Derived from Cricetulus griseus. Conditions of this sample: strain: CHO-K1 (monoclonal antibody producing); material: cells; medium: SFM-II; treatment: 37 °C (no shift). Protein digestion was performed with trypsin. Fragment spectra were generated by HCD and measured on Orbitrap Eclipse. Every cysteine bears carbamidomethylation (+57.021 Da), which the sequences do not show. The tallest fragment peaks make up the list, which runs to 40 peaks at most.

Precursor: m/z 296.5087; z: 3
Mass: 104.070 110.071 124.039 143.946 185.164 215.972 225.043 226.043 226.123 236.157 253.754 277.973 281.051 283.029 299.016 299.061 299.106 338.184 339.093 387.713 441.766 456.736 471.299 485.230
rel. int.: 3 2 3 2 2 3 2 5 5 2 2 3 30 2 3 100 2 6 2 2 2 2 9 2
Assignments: [(185.16, "a2"), (236.16, "y4^2"), (338.18, "y6^2"), (387.71, "y7^2"), (471.30, "y4")]
ID: LVGM(+15.99)PAKR 0.90
PTMs: oxidation on M4
Chemical formula: C38H70N12O10S
Calculated mass: 886.5059 Da
Precursor error: -1.8 ppm
Explained intensity: 11%
Backbone bonds with an ion: 3 of 7
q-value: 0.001
Measured neutral mass: 886.504 Da